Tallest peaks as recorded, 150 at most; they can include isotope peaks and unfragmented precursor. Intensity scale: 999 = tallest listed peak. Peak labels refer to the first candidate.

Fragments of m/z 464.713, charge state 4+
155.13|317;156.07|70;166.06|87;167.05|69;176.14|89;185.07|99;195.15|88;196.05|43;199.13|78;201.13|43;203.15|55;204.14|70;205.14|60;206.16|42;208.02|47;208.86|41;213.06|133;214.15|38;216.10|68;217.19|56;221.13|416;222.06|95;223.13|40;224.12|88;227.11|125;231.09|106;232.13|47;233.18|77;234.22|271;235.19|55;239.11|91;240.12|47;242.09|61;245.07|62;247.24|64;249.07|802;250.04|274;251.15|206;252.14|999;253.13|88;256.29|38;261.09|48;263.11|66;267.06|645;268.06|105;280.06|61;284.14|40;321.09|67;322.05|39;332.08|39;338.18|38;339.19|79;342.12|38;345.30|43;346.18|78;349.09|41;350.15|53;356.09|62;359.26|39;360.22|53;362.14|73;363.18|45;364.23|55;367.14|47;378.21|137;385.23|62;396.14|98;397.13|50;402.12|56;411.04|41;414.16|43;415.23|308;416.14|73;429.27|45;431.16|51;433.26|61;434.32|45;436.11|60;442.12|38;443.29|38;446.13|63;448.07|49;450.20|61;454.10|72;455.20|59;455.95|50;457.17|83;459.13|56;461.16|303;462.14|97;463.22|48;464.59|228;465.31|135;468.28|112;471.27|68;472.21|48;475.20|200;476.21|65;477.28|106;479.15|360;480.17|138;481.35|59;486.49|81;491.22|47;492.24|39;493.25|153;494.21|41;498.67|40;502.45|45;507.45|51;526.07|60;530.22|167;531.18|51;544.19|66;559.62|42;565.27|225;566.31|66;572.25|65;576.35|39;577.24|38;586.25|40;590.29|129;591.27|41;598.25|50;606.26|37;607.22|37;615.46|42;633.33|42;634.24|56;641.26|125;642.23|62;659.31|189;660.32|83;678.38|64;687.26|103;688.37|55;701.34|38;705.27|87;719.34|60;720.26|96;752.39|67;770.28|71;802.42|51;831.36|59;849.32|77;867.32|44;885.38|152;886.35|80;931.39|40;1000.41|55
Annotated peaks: 252.14 [y2]; 249.07 [b2-H2O]; 267.06 [b2]; 479.15 [b4]; 155.13 [y1]; 415.23 [y3]; 461.16 [b4-H2O]; 234.22 [y2-H2O]; 659.31 [y5]; 530.22 [y4]; 885.38 [y7]; 480.17 [b4 isotope]; 590.29 [b11-H2O++]; 641.26 [y5-H2O or y11++]; 477.28 [b9-H2O++]; 462.14 [b4-H2O isotope]; 720.26 [b7]; 239.11 [a2]; 660.32 [y5 isotope]; 486.49 [b9++]; 886.35 [y7 isotope]; 416.14 [y3 isotope]; 1000.41 [y8]; 364.23 [b3]; 531.18 [y4 isotope]; 633.33 [b6]
Sequence: EHPDPGSK[+8.0142]DPEEDYPK[+8.0142], 0.99
Monoisotopic mass: 1854.8243 Da; Bonds covered: 12 of 15; Protein's organism: Homo sapiens; Measured neutral mass: 1854.823 Da; Residues whose order the peaks leave open: E1-H2, P5-G6, P10-E11

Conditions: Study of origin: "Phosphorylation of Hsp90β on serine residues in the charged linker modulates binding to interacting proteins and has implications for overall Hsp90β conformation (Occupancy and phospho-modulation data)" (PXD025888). The sample was prepared from Homo sapiens. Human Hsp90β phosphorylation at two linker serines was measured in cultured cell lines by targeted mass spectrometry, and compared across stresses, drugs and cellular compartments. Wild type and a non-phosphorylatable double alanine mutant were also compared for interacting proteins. The mass spectrometer was Orbitrap Fusion. Expect fragment mass errors of up to 0.5 m/z.